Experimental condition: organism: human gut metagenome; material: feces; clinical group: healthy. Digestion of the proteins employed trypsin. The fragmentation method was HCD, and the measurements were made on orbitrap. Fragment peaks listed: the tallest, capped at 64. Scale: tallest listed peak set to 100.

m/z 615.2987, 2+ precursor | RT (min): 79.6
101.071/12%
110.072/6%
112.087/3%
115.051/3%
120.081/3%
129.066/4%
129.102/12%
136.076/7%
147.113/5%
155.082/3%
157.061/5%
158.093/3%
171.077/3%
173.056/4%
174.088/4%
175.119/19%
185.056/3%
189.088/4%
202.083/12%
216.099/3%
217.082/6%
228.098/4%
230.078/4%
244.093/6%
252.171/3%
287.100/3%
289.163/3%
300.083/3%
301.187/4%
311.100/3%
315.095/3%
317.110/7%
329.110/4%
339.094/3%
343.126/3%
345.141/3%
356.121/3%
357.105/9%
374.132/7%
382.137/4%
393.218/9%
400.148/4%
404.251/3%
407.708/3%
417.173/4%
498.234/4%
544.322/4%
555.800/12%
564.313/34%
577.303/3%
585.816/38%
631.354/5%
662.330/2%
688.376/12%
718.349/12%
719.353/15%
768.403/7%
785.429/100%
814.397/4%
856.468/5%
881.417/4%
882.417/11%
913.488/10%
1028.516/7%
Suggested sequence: SNDGAPGSGAQIR - 99%
PTMs: none
Formula: C48H80N18O20
Calculated monoisotopic mass: 1228.5796 Da
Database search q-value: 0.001
Measured neutral mass: 1228.583 Da
Cleavage: one end was not made by the enzyme
Order not fixed by the main ion series: S1-N2, G9-I12
Identified fragments: {"y8": 785.429, "y1": 175.119, "b2": 202.083, "y7": 688.376, "imm(Q)": 101.071, "y10": 913.488, "b4-NH3": 357.105, "y8(2+)": 393.218, "b4": 374.132, "y8-NH3": 768.403, "y11": 1028.516, "b3": 317.110, "internal-DGA": 244.093, "y6": 631.354, "y9": 856.468, "internal-DG": 173.056, "internal-ND": 230.078, "internal-GA": 129.066, "y5": 544.322, "a2": 174.088, "internal-PGSGAQ": 498.234, "b2-NH3": 185.056, "b3-NH3": 300.083, "internal-SGA": 216.099, "internal-NDG": 287.100, "internal-PG": 155.082, "y1-NH3": 158.093, "b4-H2O": 356.121, "imm(R-NH3)": 112.087}